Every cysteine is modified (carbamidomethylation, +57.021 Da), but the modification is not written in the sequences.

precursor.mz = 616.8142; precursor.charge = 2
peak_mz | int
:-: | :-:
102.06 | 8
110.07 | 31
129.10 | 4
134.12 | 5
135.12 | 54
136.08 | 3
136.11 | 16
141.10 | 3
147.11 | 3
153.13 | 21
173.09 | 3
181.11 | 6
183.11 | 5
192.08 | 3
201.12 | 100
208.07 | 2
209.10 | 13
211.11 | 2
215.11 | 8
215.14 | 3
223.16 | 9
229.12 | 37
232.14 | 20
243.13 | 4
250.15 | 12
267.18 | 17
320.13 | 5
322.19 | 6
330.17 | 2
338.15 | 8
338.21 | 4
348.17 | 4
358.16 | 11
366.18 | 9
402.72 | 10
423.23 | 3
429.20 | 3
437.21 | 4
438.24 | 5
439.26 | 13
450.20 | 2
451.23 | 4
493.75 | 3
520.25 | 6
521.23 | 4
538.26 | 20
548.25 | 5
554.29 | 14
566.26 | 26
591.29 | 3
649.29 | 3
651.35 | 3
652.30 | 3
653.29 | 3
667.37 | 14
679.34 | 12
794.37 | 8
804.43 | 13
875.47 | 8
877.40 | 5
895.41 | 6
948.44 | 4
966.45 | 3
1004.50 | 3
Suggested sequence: DLEAHIDTANK[Label:13C(6)], probability 99%
Modifications: a heavy SILAC label on K11
Intensity explained: 85%
Cleavages seen: 9 of 10
Taxon: Mus musculus
Measured neutral mass: 1231.614 Da
Order taken from the database: D1-L2
Matched peaks:
* 153.13 = y1
* 267.18 = y2
* 338.21 = y3
* 439.26 = y4
* 554.29 = y5
* 667.37 = y6
* 804.43 = y7
* 402.72 = y7(2+)
* 875.47 = y8
* 438.24 = y8(2+)
* 1004.50 = y9
* 229.12 = b2
* 358.16 = b3
* 429.20 = b4
* 566.26 = b5
* 679.34 = b6
* 794.37 = b7
* 895.41 = b8
* 966.45 = b9
* 135.12 = y1-H2O
* 136.11 = y1-NH3
* 250.15 = y2-NH3
* 493.75 = y9-H2O(2+)
* 211.11 = b2-H2O
* 548.25 = b5-H2O
* 877.40 = b8-H2O
* 948.44 = b9-H2O
* 201.12 = a2
* 330.17 = a3
* 538.26 = a5
* 651.35 = a6
* 173.09 = int. TA
* 181.11 = int. AH-CO
* 209.10 = int. AH
* 215.14 = int. LE-CO
* 243.13 = int. LE
* 320.13 = int. EAH-H2O
* 322.19 = int. AHI
* 338.15 = int. EAH
* 366.18 = int. HID
* 437.21 = int. AHID
* 451.23 = int. LEAH
* 102.06 = immonium E
* 110.07 = immonium H

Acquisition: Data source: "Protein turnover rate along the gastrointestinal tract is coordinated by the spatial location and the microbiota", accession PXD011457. Organism(s): Mus musculus. Recorded for this sample: treatment: germ-free. Digest: trypsin. Peptide fragmentation: HCD.